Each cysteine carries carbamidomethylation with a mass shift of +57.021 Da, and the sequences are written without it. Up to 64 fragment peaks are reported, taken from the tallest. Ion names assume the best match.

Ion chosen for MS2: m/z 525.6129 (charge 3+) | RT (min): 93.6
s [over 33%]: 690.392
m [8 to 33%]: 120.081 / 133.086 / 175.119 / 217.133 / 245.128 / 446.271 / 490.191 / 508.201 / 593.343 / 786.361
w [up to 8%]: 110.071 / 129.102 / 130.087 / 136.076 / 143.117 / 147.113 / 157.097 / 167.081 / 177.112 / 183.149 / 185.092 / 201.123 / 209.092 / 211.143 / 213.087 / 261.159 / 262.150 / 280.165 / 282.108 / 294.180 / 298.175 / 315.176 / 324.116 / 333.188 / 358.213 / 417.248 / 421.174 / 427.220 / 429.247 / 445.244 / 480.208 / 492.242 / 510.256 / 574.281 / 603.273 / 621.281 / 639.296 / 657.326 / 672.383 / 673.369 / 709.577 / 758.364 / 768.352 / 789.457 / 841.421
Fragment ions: [(175.119, "y1"), (262.150, "y2"), (333.188, "y3"), (446.271, "y4"), (593.343, "y5"), (690.392, "y6"), (789.457, "y7"), (639.296, "b6"), (786.361, "b7"), (245.128, "y2-NH3"), (315.176, "y3-H2O"), (429.247, "y4-NH3"), (672.383, "y6-H2O"), (673.369, "y6-NH3"), (209.092, "b2-H2O"), (324.116, "b3-H2O"), (421.174, "b4-H2O"), (508.201, "b5-H2O"), (621.281, "b6-H2O"), (768.352, "b7-H2O"), (157.097, "internal-PS-CO"), (167.081, "internal-PS-H2O"), (185.092, "internal-PS"), (201.123, "internal-SL"), (213.087, "internal-PD"), (261.159, "internal-LF"), (280.165, "internal-PSL-H2O"), (298.175, "internal-PSL"), (358.213, "internal-PFL"), (445.244, "internal-PSLF"), (510.256, "internal-PDPSL"), (657.326, "internal-PDPSLF"), (120.081, "immonium F")]
Best candidate: EPDPSLFVPFLASR
Assignment confidence: 0.99
Modifications: none
Theoretical neutral mass: 1573.8140 Da
Precursor error: +1.8 ppm
Share of listed intensity explained: 76%
Backbone bonds with an ion: 8 of 13
Protein: Sodium-dependent multivitamin transporter isoform X1 (410454, A0A7M7GS17)
Protein's organism: Apis mellifera

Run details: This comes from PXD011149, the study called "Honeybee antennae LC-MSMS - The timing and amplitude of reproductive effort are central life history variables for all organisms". The sample was sourced from Apis mellifera. Peptides were produced with trypsin as the protease. Data acquired on Q Exactive.